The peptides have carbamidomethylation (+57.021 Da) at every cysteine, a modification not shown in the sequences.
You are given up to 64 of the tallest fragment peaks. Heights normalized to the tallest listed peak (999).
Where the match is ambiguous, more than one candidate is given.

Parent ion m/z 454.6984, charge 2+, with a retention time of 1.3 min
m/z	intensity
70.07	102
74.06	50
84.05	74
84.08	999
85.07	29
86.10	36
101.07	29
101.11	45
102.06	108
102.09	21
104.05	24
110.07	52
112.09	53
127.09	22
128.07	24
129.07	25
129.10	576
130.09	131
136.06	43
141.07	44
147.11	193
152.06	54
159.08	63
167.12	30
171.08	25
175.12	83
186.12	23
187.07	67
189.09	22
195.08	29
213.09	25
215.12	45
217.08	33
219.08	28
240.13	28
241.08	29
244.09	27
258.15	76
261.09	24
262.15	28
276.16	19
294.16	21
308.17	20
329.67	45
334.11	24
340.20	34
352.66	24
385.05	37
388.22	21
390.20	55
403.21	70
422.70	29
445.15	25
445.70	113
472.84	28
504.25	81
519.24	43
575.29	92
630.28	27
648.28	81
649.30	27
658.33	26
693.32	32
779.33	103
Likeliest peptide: GEM[+15.9949]ATGNGR, probability 0.90
PTMs: oxidation on M3; Calculated mass: 907.3818 Da; Mass error: +0.5 ppm; Backbone bonds with an ion: 5 of 8; Protein match: Prefoldin subunit 3 (VBP1, P61758); Protein positions: 11-19; Taxon: Homo sapiens; Order taken from the database: G1-E2, G6-G8
Fragment matches: [(102.06, "E immonium"), (575.29, "y6"), (175.12, "y1"), (504.25, "y5"), (84.05, "E-H2O immonium"), (403.21, "y4"), (187.07, "b2"), (159.08, "a2"), (112.09, "R-NH3 immonium"), (74.06, "T immonium"), (422.70, "precursor-CH4SO^2"), (658.33, "y7-CH4SO"), (334.11, "b3"), (104.05, "M immonium"), (352.66, "y7-H2O^2")]
Probable co-eluting peptide: KMEENEK/2 at m/z 454.22, with y1 147.11, y2 276.16, y3 390.20, y4 519.24, y5 648.28, y6 779.33

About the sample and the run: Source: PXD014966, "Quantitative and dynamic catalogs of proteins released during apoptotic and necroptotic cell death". The specimen is from Homo sapiens. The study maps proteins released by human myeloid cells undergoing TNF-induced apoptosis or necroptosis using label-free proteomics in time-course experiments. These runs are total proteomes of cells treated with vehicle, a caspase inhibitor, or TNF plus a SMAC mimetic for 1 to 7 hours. The sample: treatment: vehicle (DMSO); time: 7 h; method: label-free. The proteins had been digested by trypsin. Acquired with HCD fragmentation.